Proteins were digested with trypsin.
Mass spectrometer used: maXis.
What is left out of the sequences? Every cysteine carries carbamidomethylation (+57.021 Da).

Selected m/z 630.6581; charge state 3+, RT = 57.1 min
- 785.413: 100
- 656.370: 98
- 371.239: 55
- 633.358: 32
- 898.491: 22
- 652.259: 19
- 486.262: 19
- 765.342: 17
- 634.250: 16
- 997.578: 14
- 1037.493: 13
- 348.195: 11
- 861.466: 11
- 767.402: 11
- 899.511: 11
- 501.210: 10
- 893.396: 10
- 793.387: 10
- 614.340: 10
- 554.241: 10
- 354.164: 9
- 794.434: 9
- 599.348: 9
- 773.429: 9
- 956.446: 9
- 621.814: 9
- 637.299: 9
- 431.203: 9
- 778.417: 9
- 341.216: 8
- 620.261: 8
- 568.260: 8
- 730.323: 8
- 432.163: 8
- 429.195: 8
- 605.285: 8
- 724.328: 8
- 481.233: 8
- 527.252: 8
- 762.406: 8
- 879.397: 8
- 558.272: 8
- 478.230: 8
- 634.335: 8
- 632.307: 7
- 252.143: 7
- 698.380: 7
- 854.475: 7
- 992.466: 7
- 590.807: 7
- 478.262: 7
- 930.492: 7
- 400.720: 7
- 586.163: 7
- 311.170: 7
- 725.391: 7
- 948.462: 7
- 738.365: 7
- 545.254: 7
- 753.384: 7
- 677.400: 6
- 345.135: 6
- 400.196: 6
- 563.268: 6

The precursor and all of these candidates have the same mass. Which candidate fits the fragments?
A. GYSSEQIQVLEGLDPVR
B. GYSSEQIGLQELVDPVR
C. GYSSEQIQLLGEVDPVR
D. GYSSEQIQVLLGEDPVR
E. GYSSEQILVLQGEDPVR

A, i.e. GYSSEQIQVLEGLDPVR.

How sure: confident, 99%
Ions assigned:
IQV internal	341.216
y3	371.239
y4	486.262
y5	599.348
b6-H2O	634.250
b6	652.259
y6	656.370
b7	765.342
y7-H2O	767.402
y7	785.413
b8	893.396
y8	898.491
b9	992.466
y9	997.578